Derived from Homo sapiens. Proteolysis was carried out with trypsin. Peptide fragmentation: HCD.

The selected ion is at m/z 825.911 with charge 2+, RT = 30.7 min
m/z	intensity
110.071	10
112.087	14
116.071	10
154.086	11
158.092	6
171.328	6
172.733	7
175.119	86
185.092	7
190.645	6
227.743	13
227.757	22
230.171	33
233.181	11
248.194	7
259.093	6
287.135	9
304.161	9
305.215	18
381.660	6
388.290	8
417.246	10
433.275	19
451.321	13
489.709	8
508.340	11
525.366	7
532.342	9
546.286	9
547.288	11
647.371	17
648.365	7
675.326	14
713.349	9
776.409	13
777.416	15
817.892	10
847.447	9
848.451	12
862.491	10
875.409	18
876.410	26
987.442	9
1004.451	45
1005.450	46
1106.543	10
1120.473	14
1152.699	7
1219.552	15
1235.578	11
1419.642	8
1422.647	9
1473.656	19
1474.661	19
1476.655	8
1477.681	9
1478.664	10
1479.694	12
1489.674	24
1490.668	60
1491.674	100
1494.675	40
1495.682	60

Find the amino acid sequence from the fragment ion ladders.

The 2+ precursor at m/z 825.911 corresponds to a neutral mass of 1649.807 Da.

Start at 19.018 (water plus a proton) and follow the y series from the C-terminus:
y1 175.119: +156.101 = R
y2 304.161: +129.042 = E
y3 417.246: +113.085 = L/I
y4 546.286: +129.040 = E
y5 675.326: +129.040 = E
y7 875.409: +200.083 = a gap that may be A + E (this step gives no order)
y8 1004.451: +129.042 = E
Subtracting the last y ion from MH+: 646.36 = a gap (residues unknown)

The b series goes from the N-terminus, and its starting value is a proton (1.007):
b1 433.275: +432.268 = Q with the terminal +304.21
b2 532.342: +99.067 = V
b3 647.371: +115.029 = D
b4 776.409: +129.038 = E
b5 847.447: +71.038 = A

Between the cleavages of b 847.447 and y 675.326, by the precursor mass: 129.05 = E

Result: (tmtpro)-QVDEAEEEIER, 1649.807 Da (calculated). The ladders do not distinguish L from I.

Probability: 0.99
Peak labels: {"y1+": 175.119, "y8+ isotope": 1005.450, "y8+": 1004.451, "b1+": 433.275, "tag ion": 305.215, "y7+": 875.409, "b3+": 647.371, "y5+": 675.326, "Imm-R-NH3": 112.087, "b4+": 776.409, "y3+": 417.246, "y2+": 304.161, "y4+": 546.286, "b5+": 847.447, "b2+": 532.342, "y2-NH3+": 287.135, "y1-NH3+": 158.092}